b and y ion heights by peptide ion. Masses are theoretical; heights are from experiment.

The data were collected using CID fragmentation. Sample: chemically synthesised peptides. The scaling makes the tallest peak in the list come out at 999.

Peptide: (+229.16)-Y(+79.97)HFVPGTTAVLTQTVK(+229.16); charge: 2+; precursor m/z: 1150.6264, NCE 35
- (376.276 : 80) "y1+"
- (473.200 : 60) "b1+"
- (475.344 : 30) "y2+"
- (576.392 : 40) "y3+"
- (606.786 : 30) "b8++"
- (610.259 : 70) "b2+"
- (704.450 : 20) "y4+"
- (748.381 : 20) "b11++"
- (757.327 : 220) "b3+"
- (805.498 : 70) "y5+"
- (856.396 : 999) "b4+"
- (913.458 : 10) "b14++"
- (914.530 : 30) "y15++"
- (918.582 : 110) "y6+"
- (953.448 : 20) "b5+"
- (962.992 : 10) "b15++"
- (1010.470 : 30) "b6+"
- (1017.651 : 50) "y7+"
- (1088.688 : 110) "y8+"
- (1111.517 : 90) "b7+"
- (1189.735 : 40) "y9+"
- (1290.783 : 20) "y10+"
- (1347.804 : 20) "y11+"
- (1382.671 : 70) "b10+"
- (1444.857 : 769) "y12+"
- (1495.755 : 50) "b11+"
- (1543.926 : 90) "y13+"
- (1690.994 : 30) "y14+"
- (1724.861 : 20) "b13+"
- (1828.053 : 40) "y15+"
- (1924.977 : 20) "b15+"

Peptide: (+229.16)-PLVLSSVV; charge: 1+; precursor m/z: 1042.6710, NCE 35
- (440.307 : 576) "b2+"
- (539.375 : 999) "b3+"
- (652.460 : 779) "b4+"
- (739.492 : 508) "b5+"
- (826.524 : 457) "b6+"
- (925.592 : 322) "b7+"

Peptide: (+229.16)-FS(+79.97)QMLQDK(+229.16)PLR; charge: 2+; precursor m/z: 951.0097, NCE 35
- (377.239 : 40) "b1+"
- (385.256 : 30) "y3+"
- (544.237 : 40) "b2+"
- (615.366 : 50) "y8++"
- (672.296 : 20) "b3+"
- (679.395 : 30) "y9++"
- (742.514 : 909) "y4+"
- (758.885 : 40) "b8++"
- (762.894 : 40) "y10++"
- (803.336 : 50) "b4+"
- (807.412 : 50) "b9++"
- (857.541 : 999) "y5+"
- (863.954 : 40) "b10++"
- (916.420 : 80) "b5+"
- (985.599 : 60) "y6+"
- (1044.479 : 30) "b6+"
- (1098.683 : 40) "y7+"
- (1159.506 : 360) "b7+"
- (1229.724 : 30) "y8+"
- (1357.782 : 80) "y9+"
- (1516.764 : 30) "b8+"
- (1726.900 : 10) "b10+"

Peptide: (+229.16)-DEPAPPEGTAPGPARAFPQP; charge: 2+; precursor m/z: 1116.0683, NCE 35
- (341.182 : 10) "y3+"
- (345.197 : 170) "b1+"
- (474.240 : 320) "b2+"
- (571.292 : 120) "b3+"
- (642.330 : 440) "b4+"
- (715.389 : 20) "y6+"
- (739.382 : 40) "b5+"
- (746.881 : 20) "y15++"
- (786.426 : 30) "y7+"
- (795.407 : 240) "y16++"
- (836.435 : 40) "b6+"
- (872.447 : 100) "b16++"
- (879.452 : 40) "y18++"
- (883.478 : 60) "y8+"
- (940.500 : 90) "y9+"
- (943.973 : 20) "y19++"
- (945.981 : 440) "b17++"
- (965.478 : 250) "b7+"
- (994.507 : 100) "b18++"
- (1022.499 : 50) "b8+"
- (1037.553 : 470) "y10+"
- (1058.537 : 999) "b19++"
- (1108.590 : 20) "y11+"
- (1123.547 : 40) "b9+"
- (1194.584 : 220) "b10+"
- (1209.637 : 50) "y12+"
- (1266.659 : 320) "y13+"
- (1348.658 : 30) "b12+"
- (1395.702 : 30) "y14+"
- (1492.754 : 120) "y15+"
- (1516.748 : 20) "b14+"
- (1589.807 : 659) "y16+"
- (1660.844 : 50) "y17+"
- (1743.886 : 30) "b16+"
- (1757.897 : 400) "y18+"
- (1886.940 : 110) "y19+"
- (1890.955 : 80) "b17+"

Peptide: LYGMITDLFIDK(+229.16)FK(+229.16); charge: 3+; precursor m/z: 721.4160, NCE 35
- (277.155 : 40) "b2+"
- (334.176 : 90) "b3+"
- (376.276 : 150) "y1+"
- (440.805 : 120) "y3++"
- (465.217 : 60) "b4+"
- (498.318 : 170) "y4++"
- (523.344 : 140) "y2+"
- (554.860 : 150) "y5++"
- (578.301 : 60) "b5+"
- (628.394 : 360) "y6++"
- (679.348 : 90) "b6+"
- (684.936 : 340) "y7++"
- (742.450 : 260) "y8++"
- (792.974 : 919) "y9++"
- (794.375 : 220) "b7+"
- (820.452 : 80) "b12++"
- (849.516 : 599) "y10++"
- (880.602 : 60) "y3+"
- (893.986 : 70) "b13++"
- (907.459 : 40) "b8+"
- (915.036 : 110) "y11++"
- (943.547 : 999) "y12++"
- (995.629 : 70) "y4+"
- (1025.078 : 50) "y13++"
- (1054.528 : 30) "b9+"
- (1167.612 : 10) "b10+"
- (1282.639 : 10) "b11+"

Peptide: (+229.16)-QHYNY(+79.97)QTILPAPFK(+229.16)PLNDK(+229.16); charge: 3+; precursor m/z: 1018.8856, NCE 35
- (329.679 : 10) "b3++"
- (358.229 : 40) "b1+"
- (359.718 : 50) "y4++"
- (376.276 : 450) "y1+"
- (386.701 : 40) "b4++"
- (491.303 : 50) "y2+"
- (495.288 : 80) "b2+"
- (508.215 : 50) "b5++"
- (572.245 : 150) "b6++"
- (586.874 : 110) "y6++"
- (605.346 : 120) "y3+"
- (622.769 : 90) "b7++"
- (658.351 : 110) "b3+"
- (660.408 : 100) "y7++"
- (679.311 : 50) "b8++"
- (708.934 : 669) "y8++"
- (718.430 : 30) "y4+"
- (735.853 : 90) "b9++"
- (744.453 : 70) "y9++"
- (772.394 : 130) "b4+"
- (784.379 : 180) "b10++"
- (792.979 : 999) "y10++"
- (815.482 : 360) "y5+"
- (819.898 : 80) "b11++"
- (849.521 : 410) "y11++"
- (868.424 : 60) "b12++"
- (906.063 : 140) "y12++"
- (941.958 : 140) "b13++"
- (956.587 : 260) "y13++"
- (1020.617 : 10) "y14++"
- (1120.587 : 300) "b14++"
- (1143.482 : 70) "b6+"
- (1169.114 : 70) "b15++"
- (1172.740 : 70) "y6+"
- (1199.153 : 30) "y16++"
- (1225.656 : 60) "b16++"
- (1244.530 : 80) "b7+"
- (1280.684 : 40) "y17++"
- (1282.677 : 20) "b17++"
- (1319.809 : 40) "y7+"
- (1340.190 : 230) "b18++"
- (1349.214 : 70) "y18++"
- (1357.614 : 100) "b8+"
- (1416.861 : 240) "y8+"
- (1470.698 : 180) "b9+"
- (1487.899 : 30) "y9+"
- (1567.751 : 60) "b10+"
- (1584.951 : 120) "y10+"
- (1638.788 : 50) "b11+"
- (1698.035 : 20) "y11+"
- (1811.120 : 10) "y12+"
- (1882.909 : 80) "b13+"